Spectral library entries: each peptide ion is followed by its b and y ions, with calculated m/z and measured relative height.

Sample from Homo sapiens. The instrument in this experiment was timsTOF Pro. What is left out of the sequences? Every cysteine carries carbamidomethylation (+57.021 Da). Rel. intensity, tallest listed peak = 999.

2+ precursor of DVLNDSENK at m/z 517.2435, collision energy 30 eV
390.198 440 y3+
477.230 999 y4+
592.257 489 y5+
706.300 317 y6+
819.384 317 y7+

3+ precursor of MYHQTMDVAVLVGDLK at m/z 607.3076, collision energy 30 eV
531.314 250 y5+
560.229 89 b4+
644.398 598 y6+
743.466 981 y7+
907.344 999 b7+
1006.412 651 b8+

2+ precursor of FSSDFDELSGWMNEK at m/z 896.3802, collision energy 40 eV
235.108 656 b2+
276.155 882 y2+
390.198 827 y3+
437.167 999 b4+
521.239 671 y4+
584.235 211 b5+
699.262 773 b6+
707.318 671 y5+
764.340 375 y6+
828.305 515 b7+
851.372 406 y7+
941.389 718 b8+
964.456 991 y8+
1028.421 328 b9+
1085.442 429 b10+
1093.498 702 y9+
1208.525 437 y10+
1644.685 187 y14+

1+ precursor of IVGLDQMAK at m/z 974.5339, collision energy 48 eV
477.249 716 y4+
498.292 763 b5+
705.360 999 y6+
757.391 820 b7+
762.381 707 y7+
828.428 886 b8+

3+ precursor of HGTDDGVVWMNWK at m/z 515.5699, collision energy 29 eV
333.192 504 y2+
411.162 85 b4+
447.235 914 y3+
526.189 523 b5+
578.276 542 y4+
583.211 999 b6+
625.287 28 y10++
682.279 848 b7+
704.322 173 y12++
764.355 993 y5+
781.348 425 b8+
863.423 709 y6+
962.492 189 y7+

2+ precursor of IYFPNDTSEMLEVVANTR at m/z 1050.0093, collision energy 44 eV
390.210 928 y3+
461.247 818 y4+
521.276 999 b4+
560.315 503 y5+
659.383 716 y6+
750.346 519 b6+
788.426 354 y7+
851.393 71 b7+
901.510 653 y8+
1032.551 590 y9+
1248.625 370 y11+

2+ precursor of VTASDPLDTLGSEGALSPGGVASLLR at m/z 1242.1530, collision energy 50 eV
401.287 731 y3+
474.219 418 b5+
488.319 760 y4+
559.356 745 y5+
571.272 716 b6+
684.356 902 b7+
799.383 559 b8+
869.520 865 y9+
900.431 559 b9+
956.552 999 y10+
1013.515 328 b10+
1069.636 276 y11+
1140.674 447 y12+
1157.568 201 b12+
1197.695 336 y13+
1413.770 425 y15+
1414.670 380 b15+
1470.791 142 y16+
1527.754 865 b16+
1614.786 418 b17+

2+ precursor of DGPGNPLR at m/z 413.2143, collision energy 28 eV
288.203 261 y2+
385.256 331 y3+
499.299 169 y4+
556.320 999 y5+
653.373 185 y6+
710.394 324 y7+

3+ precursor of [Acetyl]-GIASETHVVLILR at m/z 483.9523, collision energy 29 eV
288.203 165 y2+
369.674 482 b7++
401.287 406 y3+
514.371 967 y4+
613.440 999 y5+
712.508 203 y6+
738.342 509 b7+
837.410 131 b8+
936.479 127 b9+
1049.563 106 b10+

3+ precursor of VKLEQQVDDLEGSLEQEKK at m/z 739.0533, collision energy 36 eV
228.171 712 b2+
275.208 519 y2+
341.255 657 b3+
404.250 618 y3+
431.237 596 y7++
459.748 563 y8++
470.297 420 b4+
524.269 651 y9++
528.272 635 b9++
532.309 469 y4+
584.814 342 b10++
598.356 375 b5+
638.325 635 y11++
661.352 607 y5+
695.838 436 y12++
721.362 486 b13++
726.414 596 b6+
745.373 629 y13++
774.436 359 y6+
809.402 370 y14++
825.483 657 b7+
861.468 673 y7+
873.431 679 y15++
918.489 999 y8+
937.953 309 y16++
940.510 248 b8+
994.495 469 y17++
1047.532 679 y9+
1055.537 800 b9+
1058.542 270 y18++
1160.616 392 y10+
1168.621 320 b10+
1390.670 552 y12+

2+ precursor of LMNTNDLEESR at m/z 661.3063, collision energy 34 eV
359.175 660 b3+
391.194 697 y3+
520.236 522 y4+
633.320 495 y5+
689.292 752 b6+
748.347 559 y6+
862.390 999 y7+
963.438 871 y8+
1060.462 550 b9+
1077.481 348 y9+
1208.521 532 y10+